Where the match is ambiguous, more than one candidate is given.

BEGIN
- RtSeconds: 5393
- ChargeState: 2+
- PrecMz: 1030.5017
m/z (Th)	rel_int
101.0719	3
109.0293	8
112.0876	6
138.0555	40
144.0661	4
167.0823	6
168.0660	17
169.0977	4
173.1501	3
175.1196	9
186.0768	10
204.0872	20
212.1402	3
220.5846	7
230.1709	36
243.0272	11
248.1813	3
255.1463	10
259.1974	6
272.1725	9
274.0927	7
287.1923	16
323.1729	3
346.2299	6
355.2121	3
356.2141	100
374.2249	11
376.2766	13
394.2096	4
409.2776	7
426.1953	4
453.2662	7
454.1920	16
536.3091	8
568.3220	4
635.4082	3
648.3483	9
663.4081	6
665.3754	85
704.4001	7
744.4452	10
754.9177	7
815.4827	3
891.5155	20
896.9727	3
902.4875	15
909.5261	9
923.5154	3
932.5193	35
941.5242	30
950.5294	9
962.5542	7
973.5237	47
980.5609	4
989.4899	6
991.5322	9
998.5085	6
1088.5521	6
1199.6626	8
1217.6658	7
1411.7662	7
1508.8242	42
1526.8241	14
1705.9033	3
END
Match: [TMT6plex]-GS[Phospho]PPLLDAPAS[Phospho]PPQAPR (99%)
Molecular formula: C82[13C]4H141N22[15N]O31P2
Calculated mass: 2058.9744 Da
Error: +7.0 ppm
Intensity explained: 59%
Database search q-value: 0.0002
Protein match: Membrane-associated phosphatidylinositol transfer protein 3 (Pitpnm3, Q3UHE1)
Protein's organism: Mus musculus
Observed mass: 2058.989 Da
Order not fixed by the main ion series: P3-D7, A8-S11, P13-A15
Labelled peaks:
y1: 175.1196
y2: 272.1725
y5: 568.3220
y6: 665.3754
b1: 287.1923
b2: 454.1920
b7: 989.4899
y2-NH3: 255.1463
y6-NH3: 648.3483
y9-H3PO4: 902.4875
y10-H3PO4: 973.5237
y11-H3PO4: 1088.5521
y14-H3PO4: 1411.7662
y15-H3PO4: 1508.8242
y15-H3PO4++: 754.9177
b2-H3PO4: 356.2141
b3-H3PO4: 453.2662
b5-H3PO4: 663.4081
b7-H3PO4: 891.5155
b8-H3PO4: 962.5542
a1: 259.1974
a2: 426.1953
internal AP: 169.0977
internal PPQ: 323.1729
internal PPQA: 394.2096
internal PPLLD: 536.3091
immonium Q: 101.0719
immonium R-NH3: 112.0876
cleaved tag: 230.1709

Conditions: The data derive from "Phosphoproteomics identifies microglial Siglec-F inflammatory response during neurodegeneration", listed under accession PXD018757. The biological material was derived from Mus musculus. Conditions of this sample: method: TMT labelled, phosphopeptide enrichment, LC-MS/MS. The protease here was trypsin. Fragmentation = HCD.